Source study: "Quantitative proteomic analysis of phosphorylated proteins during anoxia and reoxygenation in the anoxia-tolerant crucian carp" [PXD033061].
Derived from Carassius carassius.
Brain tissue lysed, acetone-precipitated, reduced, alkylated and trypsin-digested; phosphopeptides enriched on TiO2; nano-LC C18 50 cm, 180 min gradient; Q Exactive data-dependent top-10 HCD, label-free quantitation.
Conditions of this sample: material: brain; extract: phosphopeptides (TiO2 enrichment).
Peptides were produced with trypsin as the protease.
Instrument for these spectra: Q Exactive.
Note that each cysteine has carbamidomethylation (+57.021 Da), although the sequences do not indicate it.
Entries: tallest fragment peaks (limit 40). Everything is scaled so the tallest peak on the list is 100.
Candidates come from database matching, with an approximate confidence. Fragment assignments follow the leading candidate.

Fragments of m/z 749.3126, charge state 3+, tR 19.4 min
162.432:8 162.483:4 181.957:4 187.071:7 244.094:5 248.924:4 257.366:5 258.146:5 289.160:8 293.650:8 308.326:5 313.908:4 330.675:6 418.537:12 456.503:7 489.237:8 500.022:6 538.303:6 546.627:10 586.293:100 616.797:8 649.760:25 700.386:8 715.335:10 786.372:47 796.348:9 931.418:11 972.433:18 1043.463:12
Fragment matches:
ion	m/z
y2	289.160
y4	489.237
y5	586.293
y5(2+)	293.650
y6	715.335
y7	786.372
y9	972.433
y10	1043.463
int GE	187.071
int QD	244.094
Candidate: DNNSNTQDQGEAGEAEPAENR, probability 90%
Mods: none; Calculated mass: 2244.9115 Da; Error: +2.0 ppm; Share of listed intensity explained: 60%; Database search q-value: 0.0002; Neutral mass: 2244.916 Da; Residues the ladder does not order: D1-E11, G13-E14, A18-E19, N20-R21